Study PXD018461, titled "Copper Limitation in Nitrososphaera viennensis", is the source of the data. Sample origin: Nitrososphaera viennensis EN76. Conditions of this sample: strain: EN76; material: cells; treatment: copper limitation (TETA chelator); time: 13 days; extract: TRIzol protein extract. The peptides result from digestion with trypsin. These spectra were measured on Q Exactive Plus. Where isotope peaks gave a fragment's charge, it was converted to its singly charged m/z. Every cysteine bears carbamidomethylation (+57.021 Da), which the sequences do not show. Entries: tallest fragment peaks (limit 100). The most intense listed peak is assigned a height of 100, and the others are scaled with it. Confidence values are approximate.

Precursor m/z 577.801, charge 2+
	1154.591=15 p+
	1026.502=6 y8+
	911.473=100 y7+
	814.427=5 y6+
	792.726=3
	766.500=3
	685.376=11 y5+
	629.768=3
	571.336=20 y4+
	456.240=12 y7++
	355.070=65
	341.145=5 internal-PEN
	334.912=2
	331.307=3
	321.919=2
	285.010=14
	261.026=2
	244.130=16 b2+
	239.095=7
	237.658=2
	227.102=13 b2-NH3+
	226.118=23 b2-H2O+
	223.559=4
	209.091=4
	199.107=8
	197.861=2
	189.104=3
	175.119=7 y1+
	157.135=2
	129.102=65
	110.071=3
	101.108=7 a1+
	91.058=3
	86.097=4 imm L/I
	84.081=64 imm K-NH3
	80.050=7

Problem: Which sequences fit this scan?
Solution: KDPENPWLR
Conf.: 0.99

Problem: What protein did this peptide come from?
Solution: Acetolactate synthase (ilvB, A0A060HND7), residues 339 to 347.